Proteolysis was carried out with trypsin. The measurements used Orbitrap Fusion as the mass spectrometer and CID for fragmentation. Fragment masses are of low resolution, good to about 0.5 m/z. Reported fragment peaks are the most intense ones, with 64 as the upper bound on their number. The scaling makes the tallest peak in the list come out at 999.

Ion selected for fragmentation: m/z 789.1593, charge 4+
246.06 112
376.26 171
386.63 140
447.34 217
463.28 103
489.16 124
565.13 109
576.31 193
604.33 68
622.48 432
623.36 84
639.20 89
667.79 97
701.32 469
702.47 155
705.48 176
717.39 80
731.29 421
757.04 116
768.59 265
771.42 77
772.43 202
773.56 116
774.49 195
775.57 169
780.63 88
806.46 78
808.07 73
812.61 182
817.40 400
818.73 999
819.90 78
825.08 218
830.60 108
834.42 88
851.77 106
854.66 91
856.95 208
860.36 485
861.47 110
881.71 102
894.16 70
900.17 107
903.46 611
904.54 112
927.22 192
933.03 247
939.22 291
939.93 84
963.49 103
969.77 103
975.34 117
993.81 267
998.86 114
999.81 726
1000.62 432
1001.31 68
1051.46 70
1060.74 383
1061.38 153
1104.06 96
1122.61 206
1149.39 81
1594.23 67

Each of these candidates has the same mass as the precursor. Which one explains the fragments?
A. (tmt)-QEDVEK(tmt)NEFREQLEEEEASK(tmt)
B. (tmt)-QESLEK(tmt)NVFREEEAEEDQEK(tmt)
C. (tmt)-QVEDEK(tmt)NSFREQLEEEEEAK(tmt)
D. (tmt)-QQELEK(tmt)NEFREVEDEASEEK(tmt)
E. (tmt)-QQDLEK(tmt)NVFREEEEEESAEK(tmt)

Answer: C
How many b and y ions does each candidate match? 10 for A, 5 for B, 23 for C, 5 for D and 11 for E.

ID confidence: 0.99
Fragment matches:
818.73 y16+++
903.46 b18+++
860.36 b17+++
701.32 b4
731.29 b14+++
817.40 b16+++ or y5-NH3
768.59 b9++
933.03 y19+++
447.34 y2
856.95 y17+++
576.31 y3
705.48 y4
376.26 y1
702.47 b4 M+1
963.49 y6
834.42 y5